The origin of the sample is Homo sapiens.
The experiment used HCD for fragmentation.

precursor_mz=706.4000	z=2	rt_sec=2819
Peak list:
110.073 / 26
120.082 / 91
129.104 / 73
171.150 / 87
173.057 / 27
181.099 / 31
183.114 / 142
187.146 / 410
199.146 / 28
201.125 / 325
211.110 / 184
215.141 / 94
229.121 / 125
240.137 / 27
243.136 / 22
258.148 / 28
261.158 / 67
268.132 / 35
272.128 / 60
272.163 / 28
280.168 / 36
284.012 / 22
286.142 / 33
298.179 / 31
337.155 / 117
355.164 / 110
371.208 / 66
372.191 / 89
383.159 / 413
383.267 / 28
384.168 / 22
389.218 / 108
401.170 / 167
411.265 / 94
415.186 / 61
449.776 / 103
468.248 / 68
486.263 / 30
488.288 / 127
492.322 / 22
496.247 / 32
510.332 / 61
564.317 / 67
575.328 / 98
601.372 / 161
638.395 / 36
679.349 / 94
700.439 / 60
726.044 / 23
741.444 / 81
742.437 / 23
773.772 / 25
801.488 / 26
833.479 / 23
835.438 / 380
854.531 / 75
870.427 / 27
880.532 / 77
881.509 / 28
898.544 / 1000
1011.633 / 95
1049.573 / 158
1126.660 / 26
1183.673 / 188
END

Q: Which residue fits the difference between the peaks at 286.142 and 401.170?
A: The interval measures 115.028 and matches aspartate (D), residue mass 115.027.

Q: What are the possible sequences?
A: EVGDIPTVLVQNK [almost certain, 99%]

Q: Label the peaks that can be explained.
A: 898.544 is y8+ | 383.159 is b4-H2O+ | 201.125 is a2+ | 1183.673 is y11+ | 211.110 is b2-H2O+ | 401.170 is b4+ | 601.372 is y5+ | 488.288 is y4+ | 229.121 is b2+ | 389.218 is y3+ | 449.776 is y8++ | 1011.633 is y9+ | 411.265 is int IPTV | 372.191 is y3-NH3+ | 880.532 is y8-H2O+ | 129.104 is y1-H2O+ | 261.158 is y2+ | 371.208 is y3-H2O+ | 510.332 is int PTVLV | 700.439 is y6+ | 272.128 is int VGD | 280.168 is int PTV-H2O | 638.395 is int PTVLVQ | 268.132 is b3-H2O+ | 286.142 is b3+ | 496.247 is b5-H2O+ | 298.179 is int PTV | 258.148 is a3+ | 173.057 is int GD | 801.488 is y7+ | 1126.660 is y10+

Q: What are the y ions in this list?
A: y2, y3, y4, y5, y6, y7, y8, y9, y10 and y11.

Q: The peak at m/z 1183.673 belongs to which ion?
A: That's y11+ at m/z 1183.673, in other words the last 11 residues (GDIPTVLVQNK), charge 1+.

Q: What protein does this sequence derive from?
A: Ras-related protein Rab-23 (RAB23, Q9ULC3), residues 110 to 122.